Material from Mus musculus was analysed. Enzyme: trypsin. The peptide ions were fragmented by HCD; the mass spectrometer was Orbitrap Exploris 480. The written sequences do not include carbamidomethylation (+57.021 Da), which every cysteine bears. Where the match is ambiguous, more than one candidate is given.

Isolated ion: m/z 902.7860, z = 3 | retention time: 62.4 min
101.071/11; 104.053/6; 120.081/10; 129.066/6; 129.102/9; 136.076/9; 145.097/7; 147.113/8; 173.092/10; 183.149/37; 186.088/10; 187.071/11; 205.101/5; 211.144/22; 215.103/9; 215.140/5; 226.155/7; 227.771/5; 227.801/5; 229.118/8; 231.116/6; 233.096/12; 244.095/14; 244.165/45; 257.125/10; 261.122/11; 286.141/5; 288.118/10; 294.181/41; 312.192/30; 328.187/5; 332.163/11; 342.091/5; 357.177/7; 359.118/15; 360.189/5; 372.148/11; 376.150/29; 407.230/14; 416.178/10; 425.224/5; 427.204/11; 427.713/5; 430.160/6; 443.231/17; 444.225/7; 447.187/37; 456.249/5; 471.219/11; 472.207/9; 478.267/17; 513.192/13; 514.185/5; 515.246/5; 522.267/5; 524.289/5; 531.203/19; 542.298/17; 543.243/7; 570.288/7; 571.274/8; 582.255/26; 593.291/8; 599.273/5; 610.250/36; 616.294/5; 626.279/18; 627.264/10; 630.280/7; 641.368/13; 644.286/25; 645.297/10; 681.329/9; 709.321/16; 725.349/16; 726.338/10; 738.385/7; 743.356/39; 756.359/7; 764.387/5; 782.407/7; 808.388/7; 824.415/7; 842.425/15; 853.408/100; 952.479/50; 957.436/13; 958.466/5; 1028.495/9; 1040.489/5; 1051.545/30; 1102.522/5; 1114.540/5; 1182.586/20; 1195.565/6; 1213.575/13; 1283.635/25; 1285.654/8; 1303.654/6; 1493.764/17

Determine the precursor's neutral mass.
The value is 2705.336 Da, the product of (m/z − 1.00728) and 3.

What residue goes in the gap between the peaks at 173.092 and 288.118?
The gap amounts to 115.026; the matching residue is aspartate (D) at residue mass 115.027.

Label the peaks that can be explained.
  147.113 y1 +K
  244.165 y2 +P
  407.230 y3 +Y
  478.267 y4 +A
  593.291 y5 +D
  756.359 y6 +Y
  853.408 y7 +P
  427.204 y7²⁺
  952.479 y8 +V
  1051.545 y9 +V
  1182.586 y10 +M
  1283.635 y11 +T
  1493.764 y13 +PL
  173.092 b2 +TA
  288.118 b3 +D
  416.178 b4 +Q
  531.203 b5 +D
  644.286 b6 +L
  743.356 b7 +V
  842.425 b8 +V
  1028.495 b10 +DA
  1213.575 b12 +GQ
  129.102 y1-H2O
  226.155 y2-H2O
  738.385 y13-H2O²⁺
  513.192 b5-H2O
  514.185 b5-NH3
  626.279 b6-H2O
  627.264 b6-NH3
  725.349 b7-H2O
  726.338 b7-NH3
  824.415 b8-H2O
  1195.565 b12-H2O
  145.097 a2
  616.294 a6
  129.066 internal AG
  183.149 internal PL-CO
  186.088 internal GQ
  187.071 internal AD
  205.101 internal TM-CO
  211.144 internal PL
  215.103 internal VD
  215.140 internal LT
  229.118 internal DL
  231.116 internal MV
  233.096 internal TM
  244.095 internal DQ
  257.125 internal AGQ
  261.122 internal PY
  286.141 internal VDA
  294.181 internal PLT-H2O
  312.192 internal PLT
  328.187 internal DLV
  332.163 internal TMV
  357.177 internal QDL
  359.118 internal DQD
  372.148 internal DAGQ
  376.150 internal PYD
  430.160 internal ADQD
  443.231 internal PLTM
  447.187 internal PYDA
  456.249 internal QDLV
  472.207 internal DQDL
  542.298 internal PLTMV
  610.250 internal PYDAY
  641.368 internal PLTMVV
  101.071 immonium Q
  104.053 immonium M
  136.076 immonium Y

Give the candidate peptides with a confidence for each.
#1 TADQDLVVDAGQPLTMVVPYDAYPK: high

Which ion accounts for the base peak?
Assignment for m/z 853.408: y7, i.e. the last 7 residues (PYDAYPK), charge 1+.

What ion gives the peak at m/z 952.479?
The ion y8 accounts for m/z 952.479: the last 8 residues (VPYDAYPK), charge 1+.

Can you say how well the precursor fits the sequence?
The error is +3.8 ppm relative to the theoretical m/z of 902.7826.